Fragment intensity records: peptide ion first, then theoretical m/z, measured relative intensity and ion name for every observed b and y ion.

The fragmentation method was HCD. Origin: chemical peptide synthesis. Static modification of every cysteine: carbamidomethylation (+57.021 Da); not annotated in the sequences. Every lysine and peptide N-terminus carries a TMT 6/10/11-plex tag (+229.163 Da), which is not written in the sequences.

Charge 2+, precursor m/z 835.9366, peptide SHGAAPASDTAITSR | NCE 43
175.119 40 y1
262.151 9 y2
317.202 70 b1
363.199 18 y3
411.227 12 b7++
454.261 33 b2
511.283 51 b3
512.256 18 b9++
547.320 9 y5
562.780 7 b10++
582.320 78 b4
648.367 100 y6
653.357 80 b5
821.447 11 b7
850.427 7 y8
1018.516 44 y10
1023.506 10 b9
1089.553 14 y11
1160.591 15 y12
1217.612 28 y13

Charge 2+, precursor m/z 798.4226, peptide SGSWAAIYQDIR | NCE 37
175.119 20 y1
288.203 100 y2
317.202 7 b1
374.224 4 b2
403.230 2 y3
461.256 10 b3
531.289 1 y4
647.335 11 b4
694.352 4 y5
718.372 21 b5
789.409 40 b6
807.436 3 y6
878.473 5 y7
902.493 20 b7
949.510 6 y8
1065.557 5 b8
1135.589 3 y9
1193.615 2 b9
1222.621 3 y10
1279.643 5 y11
1308.642 18 b10

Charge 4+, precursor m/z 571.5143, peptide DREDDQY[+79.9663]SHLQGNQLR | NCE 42
175.119 54 y1
251.153 14 b2++
288.203 11 y2
315.674 7 b3++
345.197 15 b1
373.188 63 b4++
416.262 9 y3
430.701 100 b5++
483.267 8 y8++
485.863 15 b9+++
494.730 69 b6++
501.298 2 b2
523.557 2 b10+++
530.305 10 y4
566.244 6 b11+++
585.251 4 b12+++
587.326 89 y5
616.245 51 b7++
623.265 3 b13+++
630.341 2 b3
648.298 3 y10++
659.761 35 b8++
715.385 82 y6
728.291 15 b9++
745.368 6 b4
784.833 3 b10++
828.469 36 y7
860.395 13 b5
965.528 4 y8
988.453 2 b6
1052.560 2 y9
1231.483 1 b7
1318.515 2 b8

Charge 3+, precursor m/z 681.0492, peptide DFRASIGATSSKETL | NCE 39
132.102 10 y1
233.150 10 y2
324.687 29 b3++
345.197 100 b1
360.206 7 b4++
403.722 24 b5++
460.264 5 b6++
488.774 19 b7++
492.266 12 b2
524.293 12 b8++
574.817 10 b9++
618.333 10 b10++
648.367 10 b3
661.849 7 b11++
719.450 12 y4
806.482 19 y5
840.478 7 b12++
848.975 45 y14++
893.514 19 y6
919.520 5 b6
976.541 5 b7
994.562 12 y7
1047.578 5 b8
1065.599 2 y8
1122.620 14 y9
1235.658 5 b10
1322.690 5 b11
1393.774 2 y12

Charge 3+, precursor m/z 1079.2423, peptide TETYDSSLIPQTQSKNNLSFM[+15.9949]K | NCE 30
331.218 8 b1
376.276 17 y1
460.260 16 b2
523.311 5 y2
561.308 10 b3
670.380 4 y3
724.371 8 b4
728.423 4 y8++
757.412 10 y4
771.939 6 y9++
835.969 4 y10++
839.398 51 b5
870.496 3 y5
886.492 8 y11++
926.430 7 b6
984.539 5 y6
999.048 99 y13++
1013.462 18 b7
1055.590 14 y14++
1069.573 12 b15++
1098.582 11 y7
1126.547 52 b8
1155.648 4 y16++
1183.616 9 b17++
1199.164 22 y17++
1239.631 100 b9
1256.678 7 y18++
1283.674 6 b19++
1357.208 8 b20++
1388.733 6 y20++
1430.726 2 b21++
1464.742 3 b11
1542.871 3 y9
1997.089 4 y13

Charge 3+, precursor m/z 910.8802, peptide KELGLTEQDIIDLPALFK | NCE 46
294.218 10 b1++
358.739 67 b2++
376.276 97 y1
415.281 37 b3++
443.792 100 b4++
500.334 54 b5++
523.344 84 y2
550.858 37 b6++
587.428 31 b1
615.379 36 b7++
636.428 38 y3
679.408 14 b8++
707.465 25 y4
716.471 30 b2
736.922 96 b9++
793.464 2 b10++
804.518 46 y5
829.555 13 b3
886.576 27 b4
917.602 6 y6
999.660 11 b5
1032.629 2 y7
1100.708 4 b6
1145.713 1 y8
1229.751 5 b7
1357.809 1 b8
1472.836 7 b9

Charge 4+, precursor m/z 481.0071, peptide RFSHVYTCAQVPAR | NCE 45
172.108 11 y3++
175.119 90 y1
193.639 3 b1++
246.156 13 y2
253.148 1 b4+++
310.690 7 b3++
343.209 81 y3
379.219 100 b4++
386.271 8 b1
428.753 66 b5++
442.277 29 y4
510.285 28 b6++
560.809 9 b7++
570.336 14 y5
620.372 9 b3
640.824 4 b8++
641.373 6 y6
757.431 30 b4
856.499 6 b5

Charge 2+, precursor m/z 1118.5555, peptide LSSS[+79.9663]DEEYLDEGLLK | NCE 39
343.254 47 b1
376.276 100 y1
430.286 31 b2
489.360 39 y2
517.318 8 b3
602.444 6 y3
659.465 25 y4
719.387 12 y10++
788.508 28 y5
903.535 15 y6
1016.619 9 y7
1179.682 5 y8
1437.767 6 y10

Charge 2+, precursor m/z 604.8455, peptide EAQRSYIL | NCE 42
132.102 22 y1
245.186 24 y2
357.708 100 b4++
359.213 86 b1
401.224 59 b5++
430.250 94 b2
482.756 60 b6++
539.298 27 b7++
558.308 81 b3
651.382 13 y5
714.410 3 b4
801.442 3 b5
850.478 57 y7
964.505 6 b6

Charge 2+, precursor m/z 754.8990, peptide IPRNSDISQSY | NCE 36
182.081 23 y1
269.113 14 y2
343.254 36 b1
397.172 1 y3
399.245 1 b5++
456.759 100 b6++
513.301 7 b7++
556.817 15 b8++
596.408 2 b3
620.846 29 b9++
664.362 14 b10++
710.451 1 b4
912.510 45 b6
1025.594 7 b7
1069.491 1 y9
1112.626 11 b8
1166.544 43 y10
1240.685 5 b9

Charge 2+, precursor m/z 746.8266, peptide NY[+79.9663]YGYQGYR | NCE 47
175.119 100 y1
338.182 15 y2
344.213 85 b1
395.204 26 y3
523.262 10 y4
587.243 52 b2
686.326 5 y5
743.347 13 y6
750.306 22 b3
807.328 37 b4
906.410 7 y7
970.391 5 b5

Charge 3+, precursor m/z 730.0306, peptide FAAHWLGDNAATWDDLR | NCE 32
175.119 9 y1
288.203 71 y2
328.690 76 b4++
377.239 3 b1
403.230 12 y3
421.729 85 b5++
448.276 7 b2
478.271 28 b6++
506.782 15 b7++
518.257 5 y4
519.313 51 b3
564.295 28 b8++
621.317 27 b9++
656.372 100 b4
656.835 30 b10++
692.354 9 b11++
704.336 10 y5
742.878 3 b12++
766.860 1 y13++
805.384 18 y6
842.451 6 b5
876.421 22 y7
893.431 1 b14++
947.458 10 y8
950.944 4 b15++
955.535 3 b6
1061.501 13 y9
1176.528 6 y10
1233.549 36 y11
1346.634 14 y12
1532.713 1 y13

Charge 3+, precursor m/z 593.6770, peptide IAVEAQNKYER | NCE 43
175.119 100 y1
304.162 8 y2
343.254 64 b1
412.745 7 y4++
414.291 95 b2
467.225 12 y3
469.766 4 y5++
513.360 67 b3
533.796 4 y6++
569.314 30 y7++
633.836 8 y8++
642.402 74 b4
656.903 12 b8++
683.370 10 y9++
713.440 22 b5
718.888 36 y10++
738.435 4 b9++
802.956 14 b10++
824.483 4 y4
841.498 9 b6
938.526 6 y5
955.541 6 b7
1066.584 5 y6
1137.621 9 y7
1266.664 9 y8
1365.732 5 y9
1436.770 8 y10

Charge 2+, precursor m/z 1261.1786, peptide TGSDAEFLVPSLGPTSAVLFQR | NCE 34
175.119 5 y1
303.178 3 y2
331.218 7 b1
450.246 3 y3
475.271 3 b3
563.330 4 y4
590.298 44 b4
661.335 8 b5
790.378 22 b6
937.446 35 b7
1018.568 5 y9
1050.531 58 b8
1075.589 16 y10
1149.599 77 b9
1188.674 4 y11
1372.758 100 y13
1446.768 5 b12
1471.827 14 y14
1584.911 8 y15
1731.979 4 y16